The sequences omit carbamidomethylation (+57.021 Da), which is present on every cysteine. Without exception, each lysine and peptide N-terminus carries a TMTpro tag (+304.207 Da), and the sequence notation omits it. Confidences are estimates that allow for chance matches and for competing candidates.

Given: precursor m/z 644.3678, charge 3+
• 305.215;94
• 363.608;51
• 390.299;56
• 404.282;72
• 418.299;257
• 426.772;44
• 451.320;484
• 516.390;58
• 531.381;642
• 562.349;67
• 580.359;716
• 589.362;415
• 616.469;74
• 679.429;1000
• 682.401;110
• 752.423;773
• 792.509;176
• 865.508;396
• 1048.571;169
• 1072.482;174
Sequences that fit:
1. VGQYLNCIVEK, 99%
Modified residues: only the fixed ones; Elemental formula: C74[13C]14H145N17[15N]4O24S; Calculated monoisotopic mass: 1930.0843 Da; Precursor error: -1.4 ppm; Backbone bonds with an ion: 8 of 10; Organism: Homo sapiens; Precursor neutral mass: 1930.082 Da; Order taken from the database: G2-Q3, N6-C7
Matched peaks: 305.215 is tag ion, 404.282 is b1, 451.320 is y1, 562.349 is y2-H2O, 580.359 is y2, 589.362 is b3, 679.429 is y3, 752.423 is b4, 792.509 is y4, 865.508 is b5, 1048.571 is y6-H2O

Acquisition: Sample: Homo sapiens. Conditions of this sample: run type: fraction series; extract: whole proteome (no phospho-enrichment); tmt channels: vehicle (DMSO) or ALK inhibitor (AL1), monoculture or coculture with fibroblasts, 4 replicates each; fraction: 21. Proteins were digested with trypsin. Run on Q Exactive.